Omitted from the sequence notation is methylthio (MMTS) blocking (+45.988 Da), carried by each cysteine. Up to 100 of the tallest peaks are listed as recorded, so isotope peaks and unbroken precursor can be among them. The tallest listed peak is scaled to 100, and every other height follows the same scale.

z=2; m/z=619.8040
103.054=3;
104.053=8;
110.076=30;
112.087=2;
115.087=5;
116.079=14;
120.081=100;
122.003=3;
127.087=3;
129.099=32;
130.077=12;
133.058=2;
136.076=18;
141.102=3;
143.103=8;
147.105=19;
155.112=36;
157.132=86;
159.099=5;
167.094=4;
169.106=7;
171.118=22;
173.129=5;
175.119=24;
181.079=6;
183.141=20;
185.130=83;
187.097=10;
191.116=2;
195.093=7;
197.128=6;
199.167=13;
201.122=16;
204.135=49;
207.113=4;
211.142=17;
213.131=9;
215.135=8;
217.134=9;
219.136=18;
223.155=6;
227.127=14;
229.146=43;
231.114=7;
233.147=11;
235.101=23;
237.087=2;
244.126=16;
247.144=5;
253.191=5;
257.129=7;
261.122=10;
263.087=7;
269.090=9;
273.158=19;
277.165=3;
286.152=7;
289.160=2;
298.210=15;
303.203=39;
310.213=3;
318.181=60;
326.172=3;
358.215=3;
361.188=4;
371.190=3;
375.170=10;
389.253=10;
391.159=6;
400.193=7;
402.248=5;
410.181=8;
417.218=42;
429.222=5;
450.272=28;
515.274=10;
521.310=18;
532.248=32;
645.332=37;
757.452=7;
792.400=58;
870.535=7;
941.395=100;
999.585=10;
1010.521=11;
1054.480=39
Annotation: 112.087 = imm(R-NH3), 120.081 = imm(F), 157.132 = a_2, 175.119 = y_1, 185.130 = b_2, 263.087 = LC internal, 286.152 = y_2-NH3, 298.210 = b_3, 400.193 = y_3-NH3, 417.218 = y_3, 532.248 = y_4, 645.332 = y_5, 792.400 = y_6, 941.395 = y_7, 1054.480 = y_8
Suggested sequence: ALLCFLDNQR
Match probability: 0.99
Modified residues: only the fixed ones; Formula: C53H87N15O15S2; Monoisotopic mass: 1237.5947 Da; Matched intensity: 43%; Bond coverage: 7 of 9; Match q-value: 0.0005; Observed mass: 1237.593 Da

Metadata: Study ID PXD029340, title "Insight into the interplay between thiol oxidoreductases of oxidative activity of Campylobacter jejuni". The analysed material came from Campylobacter jejuni subsp. jejuni 81116. Experimental condition: strain: 81116; genome: CP000814; material: cells; extract: periplasmic proteins (osmotic shock, TCA precipitation); medium: BHI with 5% fetal bovine serum; time: 16-18 h; setting: microaerobic, 37 °C. The proteins underwent trypsin digestion. Which instrument? Q Exactive.